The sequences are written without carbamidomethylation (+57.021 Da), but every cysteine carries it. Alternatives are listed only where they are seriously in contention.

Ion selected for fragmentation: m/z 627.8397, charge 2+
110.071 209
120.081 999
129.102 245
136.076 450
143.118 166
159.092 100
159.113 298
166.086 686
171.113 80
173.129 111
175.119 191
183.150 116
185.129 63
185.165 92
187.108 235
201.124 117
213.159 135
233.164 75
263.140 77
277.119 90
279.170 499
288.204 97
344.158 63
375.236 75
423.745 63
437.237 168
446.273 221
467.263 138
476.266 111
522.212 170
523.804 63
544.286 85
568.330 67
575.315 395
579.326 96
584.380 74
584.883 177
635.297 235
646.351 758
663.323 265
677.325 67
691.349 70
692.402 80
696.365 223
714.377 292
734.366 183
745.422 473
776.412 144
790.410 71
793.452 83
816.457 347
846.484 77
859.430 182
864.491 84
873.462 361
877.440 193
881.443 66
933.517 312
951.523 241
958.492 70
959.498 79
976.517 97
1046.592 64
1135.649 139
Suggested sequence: SVLSQQAYVLF (confidence 0.99)
Mods: none
Molecular formula: C59H91N13O17
Precursor mass error: -0.6 ppm
Matched intensity: 35%
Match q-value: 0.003
Peptide ends: one end was not made by the enzyme
Order taken from the database: S1-V2, L3-A7
Interpreted peaks: 166.086 = y1, 279.170 = y2, 187.108 = b2, 714.377 = b7, 877.440 = b8, 976.517 = b9, 696.365 = b7-H2O, 859.430 = b8-H2O, 958.492 = b9-H2O, 159.113 = a2, 344.158 = SQQ internal, 120.081 = imm F, 136.076 = imm Y, 959.498 = b9-H2O isotope

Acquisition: Taxonomy: Homo sapiens. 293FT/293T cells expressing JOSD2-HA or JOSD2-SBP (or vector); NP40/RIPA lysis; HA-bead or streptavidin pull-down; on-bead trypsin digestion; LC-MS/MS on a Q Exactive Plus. Sample details: material: cell lysate affinity pull-down. Digestion of the proteins employed trypsin. Acquired on Q Exactive Plus with HCD.